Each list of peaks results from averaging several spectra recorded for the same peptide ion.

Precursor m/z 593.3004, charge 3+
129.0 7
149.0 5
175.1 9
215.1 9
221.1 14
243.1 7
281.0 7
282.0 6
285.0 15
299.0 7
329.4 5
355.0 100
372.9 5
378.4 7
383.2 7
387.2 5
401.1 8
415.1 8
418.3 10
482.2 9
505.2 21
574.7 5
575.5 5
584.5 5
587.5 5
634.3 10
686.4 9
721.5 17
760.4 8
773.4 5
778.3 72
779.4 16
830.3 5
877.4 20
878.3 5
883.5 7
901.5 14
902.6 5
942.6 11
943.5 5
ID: APLTVGFSQVGSESGWR
Match confidence: confident
Other contenders: none close
Theoretical neutral mass: 1776.8795 Da
Explained intensity: 51%
Bonds covered: 11 of 16
Source protein: Galactofuranose-binding protein YtfQ (ytfQ, P39325)
Order not fixed by the main ion series: A1-T4, G6-F7, G15-W16
Peaks accounted for: 175.1 [y1], 383.2 [b4], 387.2 [b8++], 401.1 [y3-NH3], 418.3 [y3], 482.2 [b5], 505.2 [y4], 634.3 [y5], 686.4 [b7], 721.5 [y6], 760.4 [y7-H2O], 773.4 [b8], 778.3 [y7], 779.4 [y7 13C], 877.4 [y8], 878.3 [y8 13C], 883.5 [b9-H2O], 901.5 [b9], 902.6 [b9 13C]

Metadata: The material is from Escherichia coli. Which fragmentation method? HCD. Expect fragment mass errors of up to 0.5 m/z.